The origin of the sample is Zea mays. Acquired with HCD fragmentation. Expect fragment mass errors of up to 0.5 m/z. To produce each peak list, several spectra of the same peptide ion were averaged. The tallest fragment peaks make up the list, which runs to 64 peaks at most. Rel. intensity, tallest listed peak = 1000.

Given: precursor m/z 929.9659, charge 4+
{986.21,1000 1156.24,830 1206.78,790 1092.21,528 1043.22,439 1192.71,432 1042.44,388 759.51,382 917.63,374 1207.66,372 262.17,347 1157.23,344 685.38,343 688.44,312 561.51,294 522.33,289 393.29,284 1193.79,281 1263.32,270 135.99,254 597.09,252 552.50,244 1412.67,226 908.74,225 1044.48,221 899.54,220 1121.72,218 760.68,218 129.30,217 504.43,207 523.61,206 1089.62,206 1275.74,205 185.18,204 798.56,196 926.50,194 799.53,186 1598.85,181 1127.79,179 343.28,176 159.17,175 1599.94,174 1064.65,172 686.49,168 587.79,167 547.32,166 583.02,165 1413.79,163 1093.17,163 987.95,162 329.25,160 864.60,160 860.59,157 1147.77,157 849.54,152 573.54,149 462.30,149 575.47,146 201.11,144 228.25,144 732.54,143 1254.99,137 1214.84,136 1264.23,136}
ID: APHGVLLATGFGAITGAVLGSEVADHWYQLYEMDK (almost certain)
Mods: none
Molecular formula: C170H254N42O50S
Theoretical neutral mass: 3715.8345 Da
Intensity explained: 67%
Backbone bonds with an ion: 25 of 34
Order taken from the database: A1-V5, G20-E22, V23-D25, D34-K35
Assigned peaks:
{986.21,1000[y16 2+] 1156.24,830[y20 2+] 1206.78,790[y21 2+] 1092.21,528[y18 2+] 1043.22,439[?] 1192.71,432[b13] 1042.44,388[y17 2+] 759.51,382[b8] 917.63,374[b10] 1207.66,372[?] 262.17,347[y2] 1157.23,344[?] 685.38,343[y5] 688.44,312[b7] 561.51,294[b12 2+] 522.33,289[y4] 393.29,284[y3] 1193.79,281[b13 13C] 1263.32,270[y22 2+] 135.99,254[Imm-Y] 597.09,252[b13 2+] 552.50,244[?] 1412.67,226[y10] 908.74,225[?] 1044.48,221[?] 899.54,220[b10-H2O] 1121.72,218[b12] 760.68,218[b8 13C] 129.30,217[?] 504.43,207[?] 523.61,206[?] 1089.62,206[y8] 1275.74,205[y9] 185.18,204[?] 798.56,196[y6] 926.50,194[y7] 799.53,186[?] 1598.85,181[?] 1127.79,179[y19 2+] 343.28,176[y5 2+] 159.17,175[Imm-W] 1599.94,174[?] 1064.65,172[b11] 686.49,168[y5 13C] 587.79,167[?] 547.32,166[?] 583.02,165[?] 1413.79,163[y10 13C] 1093.17,163[?] 987.95,162[?] 329.25,160[?] 864.60,160[?] 860.59,157[b9] 1147.77,157[?] 849.54,152[y13 2+] 573.54,149[?] 462.30,149[b5] 575.47,146[b6] 201.11,144[?] 228.25,144[?] 732.54,143[b16 2+] 1254.99,137[?] 1214.84,136[?] 1264.23,136[?]}